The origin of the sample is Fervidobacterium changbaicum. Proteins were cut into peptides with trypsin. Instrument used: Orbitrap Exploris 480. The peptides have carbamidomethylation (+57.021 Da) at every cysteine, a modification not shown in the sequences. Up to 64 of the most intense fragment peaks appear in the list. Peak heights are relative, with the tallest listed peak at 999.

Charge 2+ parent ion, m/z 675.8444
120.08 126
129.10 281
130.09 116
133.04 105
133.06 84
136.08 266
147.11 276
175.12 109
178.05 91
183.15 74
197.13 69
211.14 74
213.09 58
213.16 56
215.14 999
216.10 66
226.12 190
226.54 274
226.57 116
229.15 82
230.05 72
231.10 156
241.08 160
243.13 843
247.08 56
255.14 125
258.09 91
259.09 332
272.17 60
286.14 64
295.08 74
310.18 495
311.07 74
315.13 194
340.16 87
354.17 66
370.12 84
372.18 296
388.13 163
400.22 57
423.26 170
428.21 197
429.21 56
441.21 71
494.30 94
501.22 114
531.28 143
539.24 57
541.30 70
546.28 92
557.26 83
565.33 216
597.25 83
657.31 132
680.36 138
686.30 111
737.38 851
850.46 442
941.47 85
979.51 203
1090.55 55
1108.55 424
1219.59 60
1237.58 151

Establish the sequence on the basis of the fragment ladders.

Precursor m/z 675.8444, charge 2+, neutral mass 1349.674 Da.

Start at 19.018 (water plus a proton) and follow the y series from the C-terminus:
y1 147.11: +128.09 = K
y2 310.18: +163.07 = Y
y3 423.26: +113.08 = L/I
y4 494.30: +71.04 = A
y5 565.33: +71.03 = A
y6 680.36: +115.03 = D
y7 737.38: +57.02 = G
y8 850.46: +113.08 = L/I
y9 979.51: +129.05 = E
y10 1108.55: +129.04 = E
From the end of the y ladder to the whole peptide (MH+): 242.13 = a gap consistent with E + L/I, or K + N

From a start of one proton (1.007), the b ions read from the N-terminal end:
b2 243.13: +242.12 = a gap consistent with E + L/I, or K + N
b3 372.18: +129.05 = E
b4 501.22: +129.04 = E

That gives [gap 242.12]EELGDAALYK; these steps do not settle the rest. L stands for leucine or isoleucine, which have the same mass.

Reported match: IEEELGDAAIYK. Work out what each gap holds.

242.12: IE, 242.127 by calculation
Its calculated mass is 1349.671 Da, and the precursor gives 1349.674.

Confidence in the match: 99%
Peak annotations: {"y1-H2O": 129.10, "y1-NH3": 130.09, "Imm-Y": 136.08, "y1": 147.11, "a2": 215.14, "internal-EE-CO": 231.10, "internal-EE-H2O": 241.08, "b2": 243.13, "internal-EE": 259.09, "internal-LGD": 286.14, "y2": 310.18, "internal-GDAA": 315.13, "b3-H2O": 354.17, "internal-EEE-H2O": 370.12, "b3": 372.18, "internal-EEE": 388.13, "y3": 423.26, "y4": 494.30, "b4": 501.22, "y5": 565.33, "y6": 680.36, "y7": 737.38, "y8": 850.46, "y9": 979.51, "y10-H2O": 1090.55, "y10": 1108.55, "y11-H2O": 1219.59}